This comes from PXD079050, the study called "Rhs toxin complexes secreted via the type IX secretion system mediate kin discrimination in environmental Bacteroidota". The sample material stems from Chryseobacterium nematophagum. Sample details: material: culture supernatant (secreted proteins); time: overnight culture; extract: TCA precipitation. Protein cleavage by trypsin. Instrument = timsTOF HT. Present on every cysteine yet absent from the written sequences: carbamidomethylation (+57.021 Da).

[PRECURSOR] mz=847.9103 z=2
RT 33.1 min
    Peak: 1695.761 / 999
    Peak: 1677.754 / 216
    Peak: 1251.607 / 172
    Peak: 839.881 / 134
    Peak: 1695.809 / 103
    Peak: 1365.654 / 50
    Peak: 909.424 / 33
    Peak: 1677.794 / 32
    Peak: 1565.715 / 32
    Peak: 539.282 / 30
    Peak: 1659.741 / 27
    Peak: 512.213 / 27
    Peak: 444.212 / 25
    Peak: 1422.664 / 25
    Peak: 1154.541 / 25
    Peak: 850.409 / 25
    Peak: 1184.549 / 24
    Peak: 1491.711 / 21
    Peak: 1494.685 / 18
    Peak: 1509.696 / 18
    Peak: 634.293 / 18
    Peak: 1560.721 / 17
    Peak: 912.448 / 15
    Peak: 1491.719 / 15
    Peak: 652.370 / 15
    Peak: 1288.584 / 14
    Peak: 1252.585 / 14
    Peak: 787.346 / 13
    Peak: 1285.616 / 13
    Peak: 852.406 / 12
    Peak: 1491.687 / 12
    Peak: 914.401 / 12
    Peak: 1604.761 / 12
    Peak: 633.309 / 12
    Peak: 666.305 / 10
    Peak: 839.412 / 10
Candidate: SLENPGGQEMITQYK - very high, 99%
Modified residues: none
Chemical formula: C72H115N19O26S
Calculated mass: 1693.7981 Da
Error: +4.7 ppm
Bond coverage: 7 of 14
Protein match: Thioredoxin family protein (D1632_07040, A0A3M7L9C5)
Protein positions: 89-103
Taxon: Chryseobacterium nematophagum
Neutral mass: 1693.806 Da
Residues whose order the peaks leave open: S1-L2, G6-Q8, E9-M10, T12-K15
Ions assigned:
* 1251.607 = y11
* 1365.654 = y12
* 539.282 = y4
* 444.212 = b4
* 1154.541 = y10
* 1494.685 = y13
* 912.448 = y7
* 652.370 = y5